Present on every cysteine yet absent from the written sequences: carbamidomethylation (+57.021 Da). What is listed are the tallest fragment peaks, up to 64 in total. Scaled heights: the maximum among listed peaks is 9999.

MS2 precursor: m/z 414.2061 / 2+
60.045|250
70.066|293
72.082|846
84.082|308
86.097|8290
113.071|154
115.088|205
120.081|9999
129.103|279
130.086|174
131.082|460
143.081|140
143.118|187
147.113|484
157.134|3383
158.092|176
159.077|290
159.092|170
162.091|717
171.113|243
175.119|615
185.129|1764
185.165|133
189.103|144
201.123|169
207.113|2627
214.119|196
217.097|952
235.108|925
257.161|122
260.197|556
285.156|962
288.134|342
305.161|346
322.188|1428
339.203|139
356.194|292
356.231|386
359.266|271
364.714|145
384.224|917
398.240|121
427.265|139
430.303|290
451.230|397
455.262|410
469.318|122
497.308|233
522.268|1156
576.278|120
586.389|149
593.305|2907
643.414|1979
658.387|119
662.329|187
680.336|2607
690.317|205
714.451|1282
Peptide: FSAAEFR, firm, 99%
Molecular formula: C38H54N10O11
Mass error: +0.4 ppm
Explained intensity: 49%
Bond coverage: 6 of 6
Protein match: Isoleucine--tRNA ligase (ileS, Q7N8X2)
Position in protein: 117-123
Species: Photorhabdus laumondii
Neutral mass: 826.398 Da
Order not fixed by the main ion series: none
Assigned peaks:
60.045|250 (immonium S)
70.066|293 (unassigned)
72.082|846 (unassigned)
84.082|308 (unassigned)
86.097|8290 (unassigned)
113.071|154 (unassigned)
115.088|205 (int(AA-28))
120.081|9999 (immonium F)
129.103|279 (unassigned)
130.086|174 (unassigned)
131.082|460 (int(SA-28))
143.081|140 (int(AA))
143.118|187 (unassigned)
147.113|484 (unassigned)
157.134|3383 (unassigned)
158.092|176 (y1-17)
159.077|290 (int(SA))
159.092|170 (unassigned)
162.091|717 (unassigned)
171.113|243 (unassigned)
175.119|615 (y1)
185.129|1764 (unassigned)
185.165|133 (unassigned)
189.103|144 (unassigned)
201.123|169 (unassigned)
207.113|2627 (a2)
214.119|196 (unassigned)
217.097|952 (b2-18)
235.108|925 (b2)
257.161|122 (unassigned)
260.197|556 (unassigned)
285.156|962 (unassigned)
288.134|342 (b3-18)
305.161|346 (y2-17)
322.188|1428 (y2)
339.203|139 (unassigned)
356.194|292 (unassigned)
356.231|386 (unassigned)
359.266|271 (unassigned)
364.714|145 (unassigned)
384.224|917 (unassigned)
398.240|121 (unassigned)
427.265|139 (unassigned)
430.303|290 (unassigned)
451.230|397 (y3)
455.262|410 (unassigned)
469.318|122 (unassigned)
497.308|233 (unassigned)
522.268|1156 (y4)
576.278|120 (y5-17)
586.389|149 (unassigned)
593.305|2907 (y5)
643.414|1979 (unassigned)
658.387|119 (unassigned)
662.329|187 (y6-18)
680.336|2607 (y6)
690.317|205 (unassigned)
714.451|1282 (unassigned)
Probably co-isolated: LAGGVAVIK (2+, m/z 414.27): y1 147.113, b2 185.129, y2 260.197, y3 359.266, b5 398.240, y4 430.303, y6 586.389, y7 643.414, y8 714.451

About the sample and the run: Sample: Photorhabdus laumondii. Protein digestion was performed with trypsin. Instrument = Q Exactive.